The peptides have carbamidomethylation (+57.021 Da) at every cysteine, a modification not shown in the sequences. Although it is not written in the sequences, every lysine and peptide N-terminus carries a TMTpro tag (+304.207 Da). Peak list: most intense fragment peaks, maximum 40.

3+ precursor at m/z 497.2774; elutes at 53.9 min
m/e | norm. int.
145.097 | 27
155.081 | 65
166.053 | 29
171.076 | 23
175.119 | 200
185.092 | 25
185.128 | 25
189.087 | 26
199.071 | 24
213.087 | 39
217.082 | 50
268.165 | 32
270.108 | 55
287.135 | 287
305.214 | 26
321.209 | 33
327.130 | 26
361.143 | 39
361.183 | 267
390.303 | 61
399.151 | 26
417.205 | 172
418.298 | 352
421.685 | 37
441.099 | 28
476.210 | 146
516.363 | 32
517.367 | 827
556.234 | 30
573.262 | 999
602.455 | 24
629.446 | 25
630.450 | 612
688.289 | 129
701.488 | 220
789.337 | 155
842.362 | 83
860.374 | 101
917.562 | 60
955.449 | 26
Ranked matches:
1. IVLATDPDADR, firm
Modified residues: only the fixed ones | Elemental formula: C58[13C]7H109N15[15N]2O22 | Calculated monoisotopic mass: 1488.8109 Da | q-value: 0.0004 | Protein match: Glucose 1,6-bisphosphate synthase (Pgm2l1, Q8CAA7) | Location: 327-337 | Neutral mass: 1488.810 Da
What each peak is:
| m/z | ion |
|---|---|
| 175.119 | y1 |
| 185.092 | internal DP-28 |
| 185.128 | internal LA |
| 189.087 | internal TD-28 |
| 199.071 | internal TD-18 |
| 213.087 | internal DP |
| 217.082 | internal TD |
| 287.135 | y5(2+) |
| 305.214 | cleaved tag |
| 361.183 | y3 |
| 390.303 | a1 |
| 399.151 | internal DPDA |
| 418.298 | b1 |
| 421.685 | y8-18(2+) |
| 476.210 | y4 |
| 517.367 | b2 |
| 556.234 | y5-17 |
| 573.262 | y5 |
| 602.455 | a3 |
| 630.450 | b3 |
| 688.289 | y6 |
| 701.488 | b4 |
| 789.337 | y7 |
| 842.362 | y8-18 |
| 860.374 | y8 |
| 917.562 | b6 |
| 955.449 | y9-18 |

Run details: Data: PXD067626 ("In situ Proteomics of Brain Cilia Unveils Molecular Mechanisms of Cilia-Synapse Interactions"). The material is from Mus musculus. For digestion, trypsin was used. These are HCD spectra.